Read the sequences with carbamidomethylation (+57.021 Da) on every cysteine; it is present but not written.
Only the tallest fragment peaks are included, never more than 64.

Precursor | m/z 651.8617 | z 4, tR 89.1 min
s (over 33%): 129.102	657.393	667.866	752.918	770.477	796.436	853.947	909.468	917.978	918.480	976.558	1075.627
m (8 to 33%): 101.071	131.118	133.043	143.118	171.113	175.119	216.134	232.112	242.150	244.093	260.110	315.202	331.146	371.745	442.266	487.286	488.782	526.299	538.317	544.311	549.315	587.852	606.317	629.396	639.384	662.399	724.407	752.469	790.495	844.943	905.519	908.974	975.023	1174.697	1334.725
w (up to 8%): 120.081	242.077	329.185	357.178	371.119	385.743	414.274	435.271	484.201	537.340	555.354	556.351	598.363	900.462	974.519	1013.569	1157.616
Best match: SKTGLGLLQDSGLCVVADKLNFIR
Posterior probability: 0.99
Close rivals: none close
Molecular formula: C114H194N32O35S
Backbone bonds with an ion: 19 of 23
Precursor neutral mass: 2603.418 Da
What each peak is: 175.119 [y1] | 435.271 [y3] | 549.315 [y4] | 662.399 [y5] | 790.495 [y6] | 905.519 [y7] | 976.558 [y8] | 488.782 [y8++] | 1075.627 [y9] | 538.317 [y9++] | 1174.697 [y10] | 587.852 [y10++] | 1334.725 [y11] | 667.866 [y11++] | 724.407 [y12++] | 752.918 [y13++] | 796.436 [y14++] | 853.947 [y15++] | 917.978 [y16++] | 974.519 [y17++] | 216.134 [b2] | 487.286 [b5] | 544.311 [b6] | 657.393 [b7] | 770.477 [b8] | 385.743 [b8++] | 1013.569 [b10] | 1157.616 [b12] | 844.943 [y15-H2O++] | 908.974 [y16-H2O++] | 909.468 [y16-NH3++] | 357.178 [b4-NH3] | 526.299 [b6-H2O] | 639.384 [b7-H2O] | 752.469 [b8-H2O] | 629.396 [a7] | 143.118 [internal-GL-CO] | 171.113 [internal-GL] | 242.150 [internal-LQ] | 244.093 [internal-QD] | 329.185 [internal-TGLG] | 331.146 [internal-GLC] | 101.071 [imm(Q)] | 120.081 [imm(F)] | 133.043 [imm(C(cam))] | 918.480 [y16++ 13C] | 975.023 [y17++ 13C]

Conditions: Sample: Homo sapiens. Protease for the digest: trypsin. Note that fragmentation was by HCD.